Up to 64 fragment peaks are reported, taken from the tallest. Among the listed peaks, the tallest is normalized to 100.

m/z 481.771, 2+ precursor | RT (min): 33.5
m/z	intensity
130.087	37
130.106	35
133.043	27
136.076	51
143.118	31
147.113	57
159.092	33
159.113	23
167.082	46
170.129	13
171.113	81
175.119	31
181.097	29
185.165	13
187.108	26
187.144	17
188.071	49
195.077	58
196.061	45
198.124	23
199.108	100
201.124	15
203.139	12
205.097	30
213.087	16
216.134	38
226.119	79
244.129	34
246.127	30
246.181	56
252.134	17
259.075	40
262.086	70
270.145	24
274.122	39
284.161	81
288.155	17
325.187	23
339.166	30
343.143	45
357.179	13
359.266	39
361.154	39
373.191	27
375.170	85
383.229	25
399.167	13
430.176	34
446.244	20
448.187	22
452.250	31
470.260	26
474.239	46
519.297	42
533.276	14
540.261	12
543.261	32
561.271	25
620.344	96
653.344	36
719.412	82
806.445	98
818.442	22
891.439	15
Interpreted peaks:
* 147.11 = y1
* 246.18 = y2
* 359.27 = y3
* 519.30 = y4
* 620.34 = y5
* 719.41 = y6
* 806.45 = y7
* 244.13 = b2
* 130.09 = y1-NH3
* 226.12 = b2-H2O
* 325.19 = b3-H2O
* 216.13 = a2
* 270.15 = SVT-H2O internal
* 288.16 = SVT internal
* 343.14 = VTC[+57.0215]-H2O internal
* 361.15 = VTC[+57.0215] internal
* 373.19 = C[+57.0215]LV internal
* 375.17 = TC[+57.0215]L internal
* 448.19 = SVTC[+57.0215] internal
* 474.24 = VTC[+57.0215]L internal
* 133.04 = imm. C(cam)
Leading candidate: [+57.0215]-VSVTC[+57.0215]LVK - very likely
Modifications: carbamidomethylation on the N-terminus and carbamidomethylation on C5; Chemical formula: C41H75N11O13S; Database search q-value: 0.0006

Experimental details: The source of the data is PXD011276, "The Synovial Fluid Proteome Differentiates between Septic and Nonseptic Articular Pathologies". Species sampled: Equus caballus. Sample details: material: synovial fluid; health: osteoarthritis; extract: ProteoMiner low-abundance protein enrichment, on-bead tryptic digest. The digesting enzyme was trypsin. Tandem mass spectra were obtained on Q Exactive.